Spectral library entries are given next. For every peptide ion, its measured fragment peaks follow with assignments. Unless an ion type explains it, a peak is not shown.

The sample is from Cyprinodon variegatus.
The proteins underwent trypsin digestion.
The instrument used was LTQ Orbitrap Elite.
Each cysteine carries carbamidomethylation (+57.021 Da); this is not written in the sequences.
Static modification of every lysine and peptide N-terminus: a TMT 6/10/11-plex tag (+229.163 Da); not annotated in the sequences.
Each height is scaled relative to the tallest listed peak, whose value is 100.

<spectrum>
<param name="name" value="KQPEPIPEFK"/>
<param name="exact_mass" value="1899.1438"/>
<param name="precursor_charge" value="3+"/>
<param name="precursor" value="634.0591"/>
<mz>183.149 199.108 211.144 227.103 230.170 324.156 374.171 376.276 523.344 559.433 587.428 652.387 687.492 715.487 749.439 784.544 812.540 862.524 913.586 941.582 959.574 1010.639 1038.634 1123.724 1151.712 1185.662</mz>
<intensity>11 11 2 18 53 6 3 25 32 18 32 21 47 84 100 6 8 4 95 99 9 3 63 31 12 2</intensity>
<ion>"int. PI-CO" "int. PE-CO" "int. PI" "int. PE" "intact tag" "int. PEP" "int. PEF" "y1+" "y2+" "a1+" "b1+" "y3+" "a2+" "b2+" "y4+" "a3+" "b3+" "y5+" "a4+" "b4+" "y6+" "a5+" "b5+" "a6+" "b6+" "y8+"</ion>
</spectrum>
Probability correct: 99%

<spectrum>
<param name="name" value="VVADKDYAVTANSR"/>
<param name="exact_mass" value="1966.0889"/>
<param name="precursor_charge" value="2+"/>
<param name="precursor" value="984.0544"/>
<mz>175.119 230.170 262.151 301.244 329.239 359.169 400.313 428.307 447.231 499.344 548.278 614.370 625.363 881.447 975.544 996.475 1086.653 1320.755 1353.739 1419.818 1539.789 1638.868 1967.097</mz>
<intensity>20 100 6 39 50 7 6 24 12 7 8 26 5 74 6 6 10 22 36 12 13 14 77</intensity>
<ion>"y1+" "intact tag" "y2+" "a1+" "b1+" "y3-NH3+" "a2+" "b2+" "y4+" "b3+" "y5+" "b4+" "b7++" "y8+" "p-NH3++" "y9+" "b6+" "b8+" "y10+" "b9+" "y12+" "y13+" "p+"</ion>
</spectrum>
Probability correct: 99%

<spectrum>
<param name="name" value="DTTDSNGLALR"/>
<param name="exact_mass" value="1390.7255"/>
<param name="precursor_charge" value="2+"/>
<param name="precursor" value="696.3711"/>
<mz>158.093 175.119 230.170 259.104 271.176 285.155 342.214 345.198 446.243 529.347 662.319 730.419 731.340 749.351 828.426 845.443 863.393 920.416 946.486 1005.500 1033.495 1047.535 1391.738</mz>
<intensity>19 76 66 10 14 8 9 31 9 12 39 77 8 32 11 11 29 91 12 13 10 36 100</intensity>
<ion>"y1-NH3+" "y1+" "intact tag" "int. SNG" "y2-NH3+" "int. NGL" "y3-NH3+" "b1+" "b2+" "y5+" "b4+" "y7+" "b5-H2O+" "b5+" "y8-NH3+" "y8+" "b6+" "b7+" "y9+" "a8+" "b8+" "y10+" "p+"</ion>
</spectrum>
Probability correct: 99%

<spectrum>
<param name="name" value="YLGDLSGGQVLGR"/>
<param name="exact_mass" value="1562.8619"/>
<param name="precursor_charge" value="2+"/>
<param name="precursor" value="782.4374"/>
<mz>158.092 175.119 230.170 365.237 393.234 506.317 678.366 791.448 886.509 992.517 1058.556 1120.581 1171.639</mz>
<intensity>7 19 100 27 24 12 30 8 33 17 12 14 9</intensity>
<ion>"y1-NH3+" "y1+" "intact tag" "a1+" "b1+" "b2+" "b4+" "b5+" "y9+" "b8+" "y11+" "b9+" "y12+"</ion>
</spectrum>
Probability correct: 99%

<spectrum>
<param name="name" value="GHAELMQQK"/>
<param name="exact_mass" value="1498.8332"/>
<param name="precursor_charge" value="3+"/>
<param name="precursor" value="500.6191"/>
<mz>101.071 102.055 104.053 110.071 201.087 230.170 260.107 287.192 303.665 369.211 376.276 396.255 424.251 467.293 487.307 495.288 504.334 596.335 614.382 615.365 624.330 632.392 709.420 737.414 746.401 763.434</mz>
<intensity>4 4 7 8 1 20 1 6 1 5 22 35 84 16 10 43 19 31 1 15 100 12 4 9 2 4</intensity>
<ion>"imm Q" "imm E" "imm M" "imm H" "int. AE" "intact tag" "int. MQ" "b1+" "b4-H2O++" "b5++" "y1+" "a2+" "b2+" "a3+" "y2-NH3+" "b3+" "y2+" "a4+" "y3-H2O+" "y3-NH3+" "b4+" "y3+" "a5+" "b5+" "y4-NH3+" "y4+"</ion>
</spectrum>
Probability correct: 99%